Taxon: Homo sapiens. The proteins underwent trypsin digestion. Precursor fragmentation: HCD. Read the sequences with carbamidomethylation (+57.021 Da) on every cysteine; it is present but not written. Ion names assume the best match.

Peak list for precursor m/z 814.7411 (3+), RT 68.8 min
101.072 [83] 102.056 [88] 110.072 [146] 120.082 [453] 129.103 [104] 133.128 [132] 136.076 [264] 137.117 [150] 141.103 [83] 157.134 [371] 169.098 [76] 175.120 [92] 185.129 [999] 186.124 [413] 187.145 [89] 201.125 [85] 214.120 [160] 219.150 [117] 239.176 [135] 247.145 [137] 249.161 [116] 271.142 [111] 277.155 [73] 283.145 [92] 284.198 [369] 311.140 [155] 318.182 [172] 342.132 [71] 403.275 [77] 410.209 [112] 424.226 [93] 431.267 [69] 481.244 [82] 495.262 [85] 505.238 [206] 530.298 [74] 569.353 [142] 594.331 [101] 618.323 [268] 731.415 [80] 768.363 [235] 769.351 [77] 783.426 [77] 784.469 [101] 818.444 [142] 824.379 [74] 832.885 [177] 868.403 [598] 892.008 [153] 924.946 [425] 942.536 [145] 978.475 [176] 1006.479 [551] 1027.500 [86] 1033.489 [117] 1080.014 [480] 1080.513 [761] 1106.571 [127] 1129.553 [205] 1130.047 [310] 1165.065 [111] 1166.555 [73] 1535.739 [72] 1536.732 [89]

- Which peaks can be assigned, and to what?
  175.120 = y1, 505.238 = y4, 618.323 = y5, 731.415 = y6, 818.444 = y7, 978.475 = y8, 1106.571 = y9, 768.363 = y13²⁺, 832.885 = y14²⁺, 868.403 = y15²⁺, 924.946 = y16²⁺, 1006.479 = y17²⁺, 1080.014 = y18²⁺, 1129.553 = y19²⁺, 1165.065 = y20²⁺, 185.129 = b2, 284.198 = b3, 431.267 = b4, 594.331 = b5, 824.379 = y14-NH3²⁺, 157.134 = a2, 403.275 = a4, 201.125 = internal SI, 219.150 = internal VF-CO, 247.145 = internal VF, 249.161 = internal YI-CO, 277.155 = internal YI, 283.145 = internal FY-CO, 311.140 = internal FY, 318.182 = internal AVF, 410.209 = internal VFY, 424.226 = internal FYI, 481.244 = internal AVFY, 495.262 = internal FYIA, 101.072 = immonium Q, 102.056 = immonium E, 120.082 = immonium F, 136.076 = immonium Y, 1080.513 = y18²⁺ M+1, 1130.047 = y19²⁺ M+1

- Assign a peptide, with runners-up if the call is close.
  IAVFYIAEGQEDKCSILSNER, firm, 99%

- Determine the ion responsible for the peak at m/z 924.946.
  m/z 924.946 is identified as y16²⁺, representing the last 16 residues (IAEGQEDKCSILSNER), charge 2+.